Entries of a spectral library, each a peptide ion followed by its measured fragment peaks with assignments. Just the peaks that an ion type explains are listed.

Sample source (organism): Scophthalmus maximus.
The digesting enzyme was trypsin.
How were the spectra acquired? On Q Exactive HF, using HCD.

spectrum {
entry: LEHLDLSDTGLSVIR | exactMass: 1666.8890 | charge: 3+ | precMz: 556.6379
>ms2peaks
474.305 [100] (y4+)
644.408 [57] (y6+)
587.389 [26] (y5+)
110.072 [26] (H immonium)
1081.522 [24] (b10+)
175.119 [21] (y1+)
387.269 [21] (y3+)
380.194 [18] (b3+)
923.450 [17] (b8+)
608.302 [16] (b5+)
745.455 [15] (y7+)
288.204 [15] (y2+)
721.382 [13] (b6+)
271.177 [12] (y2-NH3+)
201.123 [10] (internal LS)
173.131 [9] (internal LS-CO)
217.082 [7] (internal DT)
}
Match confidence: 99%

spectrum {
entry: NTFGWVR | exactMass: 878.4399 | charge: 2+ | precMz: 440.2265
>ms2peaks
517.287 [100] (y4+)
664.356 [96] (y5+)
120.081 [85] (F immonium)
188.102 [34] (a2+)
175.119 [29] (y1+)
221.129 [27] (internal TF-CO)
216.098 [20] (b2+)
765.400 [16] (y6+)
460.269 [15] (y3+)
274.187 [12] (y2+)
159.092 [12] (W immonium)
249.124 [10] (internal TF)
231.114 [6] (internal TF-H2O)
198.088 [5] (b2-H2O+)
257.161 [5] (y2-NH3+)
}
Match confidence: 99%

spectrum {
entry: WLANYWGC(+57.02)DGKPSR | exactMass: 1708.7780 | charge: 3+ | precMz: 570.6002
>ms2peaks
159.092 [100] (W immonium)
272.176 [98] (a2+)
876.398 [87] (y8+)
705.814 [85] (y12++)
136.076 [58] (Y immonium)
359.204 [57] (y3+)
1062.479 [51] (y9+)
531.742 [41] (y9++)
613.274 [35] (y10++)
670.296 [34] (y11++)
762.356 [31] (y13++)
186.088 [29] (internal AN)
659.349 [27] (y6+)
300.171 [25] (b2+)
544.322 [24] (y5+)
438.704 [24] (y8++)
349.152 [20] (internal ANY)
175.119 [20] (y1+)
819.376 [19] (y7+)
697.300 [16] (y12-NH3++)
564.919 [12] (prec-NH3+++)
250.119 [11] (internal NY-CO)
1225.544 [11] (y10+)
186.123 [11] (internal GK)
350.149 [9] (internal YW)
523.226 [9] (y9-NH3++)
299.170 [7] (internal LAN)
322.152 [6] (internal YW-CO)
278.111 [6] (internal NY)
410.191 [5] (y7++)
753.841 [5] (y13-NH3++)
133.042 [4] (C(cam) immonium)
}
Match confidence: 99%